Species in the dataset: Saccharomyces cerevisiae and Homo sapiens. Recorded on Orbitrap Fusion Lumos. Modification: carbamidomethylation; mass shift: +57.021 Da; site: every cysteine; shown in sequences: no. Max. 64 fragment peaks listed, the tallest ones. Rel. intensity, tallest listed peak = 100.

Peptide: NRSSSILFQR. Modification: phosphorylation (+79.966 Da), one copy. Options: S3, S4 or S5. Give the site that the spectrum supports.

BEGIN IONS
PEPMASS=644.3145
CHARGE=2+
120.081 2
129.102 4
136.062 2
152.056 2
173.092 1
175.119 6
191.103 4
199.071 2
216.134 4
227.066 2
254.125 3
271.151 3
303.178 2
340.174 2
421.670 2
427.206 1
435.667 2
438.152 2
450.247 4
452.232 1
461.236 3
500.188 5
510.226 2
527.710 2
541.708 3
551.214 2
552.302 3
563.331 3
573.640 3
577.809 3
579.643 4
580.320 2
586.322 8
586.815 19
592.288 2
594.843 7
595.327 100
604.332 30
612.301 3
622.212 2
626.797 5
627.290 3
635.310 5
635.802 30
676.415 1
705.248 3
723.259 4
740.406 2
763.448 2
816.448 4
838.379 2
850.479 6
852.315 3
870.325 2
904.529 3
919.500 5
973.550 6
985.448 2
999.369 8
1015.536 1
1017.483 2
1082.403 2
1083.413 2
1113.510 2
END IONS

Fits S3, not S4: b3 at 438.152 and y7 at 850.479. S3 fits b3 at 438.152, y6 at 763.448 and y7 at 850.479; the alternative, S5, fails to. Modified at S3: NRS[+79.9663]SSILFQR.

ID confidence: 98%
Fragment ions:
* 175.119 = y1
* 303.178 = y2
* 450.247 = y3
* 563.331 = y4
* 676.415 = y5
* 763.448 = y6
* 850.479 = y7
* 1017.483 = y8
* 271.151 = b2
* 438.152 = b3
* 838.379 = b7
* 985.448 = b8
* 1113.510 = b9
* 919.500 = y8-H3PO4
* 254.125 = b2-NH3
* 340.174 = b3-H3PO4
* 427.206 = b4-H3PO4
* 740.406 = b7-H3PO4
* 1015.536 = b9-H3PO4
* 595.327 = precursor-H3PO4^2
* 635.310 = precursor-H2O^2
* 635.802 = precursor-NH3^2
* 120.081 = F immonium